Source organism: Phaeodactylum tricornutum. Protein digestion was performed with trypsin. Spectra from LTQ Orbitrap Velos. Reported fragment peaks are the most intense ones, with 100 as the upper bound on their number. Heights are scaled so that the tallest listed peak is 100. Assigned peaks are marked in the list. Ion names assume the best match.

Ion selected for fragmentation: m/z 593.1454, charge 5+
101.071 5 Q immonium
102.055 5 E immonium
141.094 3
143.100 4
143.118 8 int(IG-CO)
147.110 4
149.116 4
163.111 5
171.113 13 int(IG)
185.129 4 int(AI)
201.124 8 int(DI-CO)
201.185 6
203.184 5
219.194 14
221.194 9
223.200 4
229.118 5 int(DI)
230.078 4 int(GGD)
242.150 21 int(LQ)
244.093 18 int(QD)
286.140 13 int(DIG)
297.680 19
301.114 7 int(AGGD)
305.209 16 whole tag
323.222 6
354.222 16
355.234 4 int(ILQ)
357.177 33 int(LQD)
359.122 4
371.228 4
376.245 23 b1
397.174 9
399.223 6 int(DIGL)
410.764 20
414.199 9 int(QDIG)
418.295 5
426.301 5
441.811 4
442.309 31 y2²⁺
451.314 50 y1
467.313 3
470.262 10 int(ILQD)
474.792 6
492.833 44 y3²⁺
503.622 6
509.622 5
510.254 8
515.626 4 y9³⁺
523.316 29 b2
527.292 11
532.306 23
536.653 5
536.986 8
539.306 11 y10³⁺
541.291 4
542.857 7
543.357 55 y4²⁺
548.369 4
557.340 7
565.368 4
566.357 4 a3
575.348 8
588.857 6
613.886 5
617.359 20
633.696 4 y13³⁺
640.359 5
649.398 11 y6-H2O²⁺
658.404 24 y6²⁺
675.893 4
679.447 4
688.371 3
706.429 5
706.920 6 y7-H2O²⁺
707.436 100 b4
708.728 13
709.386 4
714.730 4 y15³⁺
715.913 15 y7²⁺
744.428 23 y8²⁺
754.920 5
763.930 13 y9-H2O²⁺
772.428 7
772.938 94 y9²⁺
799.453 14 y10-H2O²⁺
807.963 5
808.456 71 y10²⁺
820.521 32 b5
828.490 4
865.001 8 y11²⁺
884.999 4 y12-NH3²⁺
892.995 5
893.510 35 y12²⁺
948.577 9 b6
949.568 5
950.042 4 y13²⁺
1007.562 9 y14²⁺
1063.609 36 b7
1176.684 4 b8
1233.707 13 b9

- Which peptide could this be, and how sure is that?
  (itraq8)-AFAILQDIGLAGGDETTTK(itraq8)K(itraq8) (confidence 0.99)

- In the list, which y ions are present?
  y1, y2, y3, y4, y6, y7, y8, y9, y10, y11, y12, y13, y14 and y15.

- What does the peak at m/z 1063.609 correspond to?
  m/z 1063.609 corresponds to b7, i.e. the first 7 residues (AFAILQD), charge 1+.

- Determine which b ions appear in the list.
  b1, b2, b4, b5, b6, b7, b8 and b9.